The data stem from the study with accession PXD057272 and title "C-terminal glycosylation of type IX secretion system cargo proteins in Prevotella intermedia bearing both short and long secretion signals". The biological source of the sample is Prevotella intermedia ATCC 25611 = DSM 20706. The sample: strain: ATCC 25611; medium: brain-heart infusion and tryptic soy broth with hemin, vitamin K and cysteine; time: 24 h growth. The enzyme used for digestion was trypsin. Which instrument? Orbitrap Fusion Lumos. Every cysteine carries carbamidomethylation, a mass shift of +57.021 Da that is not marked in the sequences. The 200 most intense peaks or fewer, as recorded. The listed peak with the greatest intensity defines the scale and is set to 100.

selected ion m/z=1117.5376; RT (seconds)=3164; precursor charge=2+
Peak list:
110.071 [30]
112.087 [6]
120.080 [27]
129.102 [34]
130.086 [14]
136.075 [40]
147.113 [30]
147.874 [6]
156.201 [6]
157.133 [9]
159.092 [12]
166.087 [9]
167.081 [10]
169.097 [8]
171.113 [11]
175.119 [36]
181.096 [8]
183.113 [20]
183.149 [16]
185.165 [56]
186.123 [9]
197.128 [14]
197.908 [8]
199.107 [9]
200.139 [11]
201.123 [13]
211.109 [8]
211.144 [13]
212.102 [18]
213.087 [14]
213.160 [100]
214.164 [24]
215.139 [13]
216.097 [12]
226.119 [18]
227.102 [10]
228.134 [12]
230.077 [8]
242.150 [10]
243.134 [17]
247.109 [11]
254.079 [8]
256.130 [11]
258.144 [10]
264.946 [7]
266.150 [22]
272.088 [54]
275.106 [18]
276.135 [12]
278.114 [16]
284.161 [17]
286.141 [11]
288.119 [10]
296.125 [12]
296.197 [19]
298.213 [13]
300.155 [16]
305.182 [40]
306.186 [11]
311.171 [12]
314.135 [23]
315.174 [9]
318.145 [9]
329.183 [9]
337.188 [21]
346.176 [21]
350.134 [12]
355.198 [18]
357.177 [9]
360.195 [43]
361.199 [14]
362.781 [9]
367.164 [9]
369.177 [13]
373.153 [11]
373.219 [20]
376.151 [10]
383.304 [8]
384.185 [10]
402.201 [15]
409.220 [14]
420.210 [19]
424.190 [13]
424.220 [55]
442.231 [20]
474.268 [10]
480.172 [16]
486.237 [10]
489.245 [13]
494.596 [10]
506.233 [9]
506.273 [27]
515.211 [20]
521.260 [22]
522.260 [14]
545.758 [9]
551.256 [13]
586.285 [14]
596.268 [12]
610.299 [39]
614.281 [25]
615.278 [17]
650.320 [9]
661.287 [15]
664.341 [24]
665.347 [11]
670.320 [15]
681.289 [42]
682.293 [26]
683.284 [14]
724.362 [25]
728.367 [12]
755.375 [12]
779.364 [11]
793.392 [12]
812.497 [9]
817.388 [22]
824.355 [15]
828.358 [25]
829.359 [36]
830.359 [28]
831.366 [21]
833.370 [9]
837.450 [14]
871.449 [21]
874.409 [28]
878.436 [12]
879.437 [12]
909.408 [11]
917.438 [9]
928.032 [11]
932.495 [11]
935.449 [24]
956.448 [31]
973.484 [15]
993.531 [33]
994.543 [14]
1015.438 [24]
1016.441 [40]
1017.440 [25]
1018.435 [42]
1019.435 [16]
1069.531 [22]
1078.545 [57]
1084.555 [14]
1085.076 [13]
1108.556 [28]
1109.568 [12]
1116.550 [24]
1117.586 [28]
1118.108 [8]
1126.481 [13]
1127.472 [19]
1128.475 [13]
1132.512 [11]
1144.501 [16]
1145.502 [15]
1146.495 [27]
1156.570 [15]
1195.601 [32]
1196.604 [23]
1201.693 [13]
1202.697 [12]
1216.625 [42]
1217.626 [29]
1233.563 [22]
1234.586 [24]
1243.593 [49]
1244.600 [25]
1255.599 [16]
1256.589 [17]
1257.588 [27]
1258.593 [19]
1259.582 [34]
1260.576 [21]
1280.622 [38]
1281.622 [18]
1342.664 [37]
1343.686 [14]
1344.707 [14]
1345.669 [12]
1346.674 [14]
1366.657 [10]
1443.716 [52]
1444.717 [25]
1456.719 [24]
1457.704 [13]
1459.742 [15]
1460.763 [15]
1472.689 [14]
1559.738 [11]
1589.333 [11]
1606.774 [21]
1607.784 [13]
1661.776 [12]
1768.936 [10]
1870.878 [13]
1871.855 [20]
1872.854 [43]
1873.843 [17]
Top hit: (+26.02)-VGTASWYTVSSIYEGTPAYR, probable, 85%
Monoisotopic mass: 2233.0691 Da
Error: -3.8 ppm
Share of listed intensity explained: 21%
Precursor neutral mass: 2233.061 Da
Peak annotations:
112.087,immonium R-NH3
136.075,immonium Y
159.092,immonium W
175.119,y1
183.113,b2
256.130,int. GTP
266.150,b3-H2O
284.161,b3
288.119,int. EGT
337.188,b4-H2O
350.134,int. YEG
355.198,b4
409.220,y3
424.220,b5-H2O
442.231,b5
489.245,y4-NH3
506.273,y4
610.299,b6-H2O
664.341,y6
665.347,y6 iso1
793.392,y7
874.409,b8-H2O
956.448,y8
973.484,b9-H2O
1069.531,y9
1156.570,y10
1243.593,y11
1244.600,y11 iso1
1342.664,y12
1443.716,y13
1444.717,y13 iso1
1606.774,y14
1607.784,y14 iso1